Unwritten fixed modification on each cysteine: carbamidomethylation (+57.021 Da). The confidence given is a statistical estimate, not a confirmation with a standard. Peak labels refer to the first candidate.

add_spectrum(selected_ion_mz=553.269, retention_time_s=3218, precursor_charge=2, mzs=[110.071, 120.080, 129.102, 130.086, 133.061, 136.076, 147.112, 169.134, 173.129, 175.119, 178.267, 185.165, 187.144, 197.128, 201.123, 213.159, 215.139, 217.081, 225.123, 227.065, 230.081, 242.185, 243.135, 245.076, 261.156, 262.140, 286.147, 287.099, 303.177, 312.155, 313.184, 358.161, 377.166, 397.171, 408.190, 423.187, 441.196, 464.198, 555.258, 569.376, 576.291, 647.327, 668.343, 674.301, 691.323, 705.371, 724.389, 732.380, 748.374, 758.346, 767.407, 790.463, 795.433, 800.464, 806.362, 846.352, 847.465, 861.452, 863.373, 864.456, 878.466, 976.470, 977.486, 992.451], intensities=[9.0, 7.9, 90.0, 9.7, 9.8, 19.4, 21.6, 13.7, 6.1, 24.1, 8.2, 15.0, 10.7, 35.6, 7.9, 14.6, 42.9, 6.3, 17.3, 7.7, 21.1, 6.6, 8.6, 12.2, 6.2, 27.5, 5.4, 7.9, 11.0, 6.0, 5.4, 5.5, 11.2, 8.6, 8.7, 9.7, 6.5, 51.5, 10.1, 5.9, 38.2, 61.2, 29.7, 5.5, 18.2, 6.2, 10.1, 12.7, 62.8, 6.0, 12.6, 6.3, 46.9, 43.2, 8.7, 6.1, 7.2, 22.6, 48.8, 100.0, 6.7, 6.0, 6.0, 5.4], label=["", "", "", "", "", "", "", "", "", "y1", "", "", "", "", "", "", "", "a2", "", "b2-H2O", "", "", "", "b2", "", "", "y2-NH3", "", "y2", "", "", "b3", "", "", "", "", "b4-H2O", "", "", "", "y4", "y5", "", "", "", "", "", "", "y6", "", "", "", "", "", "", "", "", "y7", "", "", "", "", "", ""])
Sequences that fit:
#1 EDLTACIQR: 99%
Formula: C44H76N14O17S; Monoisotopic mass: 1104.5234 Da; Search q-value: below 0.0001
Probably mixed in: ELGDNISDDK, 2+, precursor 553.25. Ions: y1 147.112, b2 243.135, y2 262.140, y3 377.166, y4 464.198, y6 691.323, y8 863.373

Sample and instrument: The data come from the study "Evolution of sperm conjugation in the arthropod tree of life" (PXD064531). Sample details: organism: Cuerna striata; material: spermatostyles (pooled from several males); extract: SDS-PAGE gel slice, in-gel tryptic digest; fraction: gel slice 2. Proteins were digested with trypsin. Spectrometer: Orbitrap Fusion Lumos.